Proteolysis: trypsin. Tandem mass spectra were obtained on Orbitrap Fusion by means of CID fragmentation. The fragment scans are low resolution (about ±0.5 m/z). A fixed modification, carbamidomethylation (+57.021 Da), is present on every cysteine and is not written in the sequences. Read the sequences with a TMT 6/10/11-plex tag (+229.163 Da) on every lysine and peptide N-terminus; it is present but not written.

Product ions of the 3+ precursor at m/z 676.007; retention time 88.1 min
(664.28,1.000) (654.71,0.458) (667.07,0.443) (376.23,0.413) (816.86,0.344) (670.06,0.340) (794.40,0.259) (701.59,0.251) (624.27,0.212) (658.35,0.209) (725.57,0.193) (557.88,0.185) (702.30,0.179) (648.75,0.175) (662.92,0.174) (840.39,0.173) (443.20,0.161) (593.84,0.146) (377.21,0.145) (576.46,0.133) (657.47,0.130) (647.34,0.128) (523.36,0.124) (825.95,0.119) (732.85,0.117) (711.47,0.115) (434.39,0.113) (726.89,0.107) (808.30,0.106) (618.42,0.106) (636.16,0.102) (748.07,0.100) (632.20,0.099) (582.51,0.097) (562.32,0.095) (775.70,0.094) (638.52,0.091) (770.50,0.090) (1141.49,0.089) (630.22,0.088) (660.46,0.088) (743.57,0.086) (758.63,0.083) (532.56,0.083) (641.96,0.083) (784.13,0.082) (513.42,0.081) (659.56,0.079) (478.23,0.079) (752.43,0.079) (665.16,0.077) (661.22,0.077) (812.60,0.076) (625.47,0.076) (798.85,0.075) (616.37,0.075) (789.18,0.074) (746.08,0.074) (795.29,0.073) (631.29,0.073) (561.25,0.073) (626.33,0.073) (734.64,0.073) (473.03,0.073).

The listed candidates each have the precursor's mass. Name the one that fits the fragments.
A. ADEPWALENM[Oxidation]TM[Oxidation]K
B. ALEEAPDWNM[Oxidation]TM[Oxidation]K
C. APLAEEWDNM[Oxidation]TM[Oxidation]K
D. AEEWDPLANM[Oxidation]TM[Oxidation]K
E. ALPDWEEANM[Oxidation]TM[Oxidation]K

Answer: C, APLAEEWDNM[Oxidation]TM[Oxidation]K. A count of matched b and y ions gives 6 for A, 9 for B, 11 for C, 7 for D and 8 for E.

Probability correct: 99%
Labelled peaks:
376.23,y1
377.21,y1 iso1
443.20,y5++
523.36,y2
562.32,b8-H2O++
582.51,b4
593.84,y7++
624.27,y3
658.35,y8++
670.06,precursor-H2O+++
711.47,b5
752.43,b11++
758.63,y10++
816.86,b12-H2O++
825.95,b12++
840.39,b6
1141.49,b8